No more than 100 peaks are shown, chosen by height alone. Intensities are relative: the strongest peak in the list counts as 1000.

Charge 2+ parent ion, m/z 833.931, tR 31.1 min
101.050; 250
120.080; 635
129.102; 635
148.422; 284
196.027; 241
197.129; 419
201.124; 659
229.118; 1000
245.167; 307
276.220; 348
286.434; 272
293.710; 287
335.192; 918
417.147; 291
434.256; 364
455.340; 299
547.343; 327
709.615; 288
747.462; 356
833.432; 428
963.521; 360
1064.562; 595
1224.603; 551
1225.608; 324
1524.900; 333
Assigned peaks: 129.102 [y1-H2O+]; 201.124 [a2+]; 229.118 [b2+]; 335.192 [y3+]; 434.256 [y4+]; 547.343 [y5+]; 747.462 [y7+]; 963.521 [y9+]; 1064.562 [y10+]; 1224.603 [y11+]; 1225.608 [y11+ M+1]
Sequence: IDLTC(+57.02)TSESIIVSTK [0.99]
Formula: C70H123N17O27S | Monoisotopic mass: 1665.8495 Da | Explained intensity: 57% | Cleavages seen: 8 of 14 | Species: Anncaliia algerae | Order not shown by the fragments: I1-D2, L3-T4, S7-E8, S9-I10, S13-K15

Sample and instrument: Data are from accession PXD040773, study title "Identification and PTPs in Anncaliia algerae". Sample: Anncaliia algerae. Conditions of this sample: material: purified polar tubes from germinated spores; extract: sequential extract: 2.5% SDS, then 2.5% SDS with 100 mM DTT. Protease for the digest: trypsin. Spectra from Q Exactive HF, fragmentation method HCD.